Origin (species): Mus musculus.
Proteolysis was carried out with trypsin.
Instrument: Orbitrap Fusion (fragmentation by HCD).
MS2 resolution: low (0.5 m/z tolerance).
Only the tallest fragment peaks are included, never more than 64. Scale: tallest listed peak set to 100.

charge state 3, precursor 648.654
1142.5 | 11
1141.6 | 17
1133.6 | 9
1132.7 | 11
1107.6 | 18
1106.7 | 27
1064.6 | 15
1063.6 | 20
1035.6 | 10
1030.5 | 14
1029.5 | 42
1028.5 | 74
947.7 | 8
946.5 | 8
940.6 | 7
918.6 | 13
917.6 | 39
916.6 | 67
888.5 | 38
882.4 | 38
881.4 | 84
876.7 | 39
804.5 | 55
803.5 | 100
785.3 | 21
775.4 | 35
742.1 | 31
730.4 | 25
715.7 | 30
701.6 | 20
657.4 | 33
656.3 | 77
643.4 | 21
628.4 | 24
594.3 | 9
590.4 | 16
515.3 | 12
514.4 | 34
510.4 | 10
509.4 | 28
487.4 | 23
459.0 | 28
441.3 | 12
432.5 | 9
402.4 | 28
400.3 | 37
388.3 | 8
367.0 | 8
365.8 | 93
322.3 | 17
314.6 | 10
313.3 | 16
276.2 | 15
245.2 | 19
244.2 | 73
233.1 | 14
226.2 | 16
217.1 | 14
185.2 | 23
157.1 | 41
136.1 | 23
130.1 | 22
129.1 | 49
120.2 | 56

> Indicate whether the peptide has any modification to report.
Yes, it has trioxidation on C10.

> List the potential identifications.
  RPPSAFFLFC[+47.9847]SENRPK | fairly high

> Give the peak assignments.
immonium F 120.2
a1 or y1-H2O 129.1
a2 or y2-H2O 226.2
y2 244.2
y5^2 322.3
y6^2 365.8
y3 400.3
b7^2 402.4
y7^2 441.3
b8^2 459.0
b5 509.4
b5 isotope 510.4
y4 514.4
y4 isotope 515.3
a6 628.4
y5 643.4
b6 656.3
b6 isotope 657.4
b12^2 715.7
y6 730.4
b7 803.5
b7 isotope 804.5
y7 881.4
y7 isotope 882.4
b8 916.6
b8 isotope 917.6
y8 1028.5
y8 isotope 1029.5
b9 1063.6
b9 isotope 1064.6
y9 1141.6
y9 isotope 1142.5

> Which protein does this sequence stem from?
High mobility group protein B2 (Hmgb2, P30681), residues 97 to 112.

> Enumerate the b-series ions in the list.
b5, b6, b7, b8, b9 and b12.

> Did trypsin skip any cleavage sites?
No site was missed.

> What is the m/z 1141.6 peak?
m/z 1141.6 is y9: the last 9 residues (LFCSENRPK), charge 1+.